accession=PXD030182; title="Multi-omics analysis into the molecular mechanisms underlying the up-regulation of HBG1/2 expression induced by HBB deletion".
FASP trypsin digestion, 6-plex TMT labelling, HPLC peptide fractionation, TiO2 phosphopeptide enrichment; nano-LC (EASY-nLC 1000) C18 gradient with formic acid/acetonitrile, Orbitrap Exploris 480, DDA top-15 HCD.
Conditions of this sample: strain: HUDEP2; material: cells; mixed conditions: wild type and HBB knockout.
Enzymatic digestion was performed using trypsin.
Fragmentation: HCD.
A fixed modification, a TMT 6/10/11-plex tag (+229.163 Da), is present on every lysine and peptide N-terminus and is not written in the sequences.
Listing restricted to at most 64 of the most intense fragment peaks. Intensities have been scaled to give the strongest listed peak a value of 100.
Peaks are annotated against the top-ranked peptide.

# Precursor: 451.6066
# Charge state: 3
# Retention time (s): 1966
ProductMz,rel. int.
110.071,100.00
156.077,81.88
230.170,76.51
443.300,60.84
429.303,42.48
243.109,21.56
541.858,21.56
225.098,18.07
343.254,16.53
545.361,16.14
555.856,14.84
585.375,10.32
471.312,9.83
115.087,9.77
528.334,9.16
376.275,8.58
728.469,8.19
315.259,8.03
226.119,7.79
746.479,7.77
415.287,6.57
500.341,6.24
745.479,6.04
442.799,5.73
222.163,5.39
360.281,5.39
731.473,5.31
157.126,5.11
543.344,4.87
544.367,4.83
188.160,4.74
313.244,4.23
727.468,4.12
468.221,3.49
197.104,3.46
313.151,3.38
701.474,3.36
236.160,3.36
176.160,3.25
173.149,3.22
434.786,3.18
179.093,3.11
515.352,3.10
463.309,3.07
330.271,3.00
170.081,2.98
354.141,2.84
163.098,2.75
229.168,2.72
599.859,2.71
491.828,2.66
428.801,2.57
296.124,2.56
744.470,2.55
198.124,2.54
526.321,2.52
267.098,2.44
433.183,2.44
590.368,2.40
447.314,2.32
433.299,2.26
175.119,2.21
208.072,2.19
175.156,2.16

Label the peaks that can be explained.
110.071  imm(H)
156.077  y1
198.124  PQ-CO internal
225.098  y2-H2O
226.119  PQ internal
230.170  cleaved tag
243.109  y2
313.151  PQS internal
315.259  a1
343.254  b1
354.141  y3-NH3
415.287  GK internal
434.786  b4-NH3++
443.300  b4++
468.221  y4
471.312  b2
491.828  b5++
500.341  a3
528.334  b3
543.344  QGK internal
555.856  b6++
590.368  b7-H2O++

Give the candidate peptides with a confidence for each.
1) LQGKPQSH [0.99]

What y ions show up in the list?
y1, y2 and y4.

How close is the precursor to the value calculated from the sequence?
Calculated m/z 451.6065 implies an error of +0.1 ppm.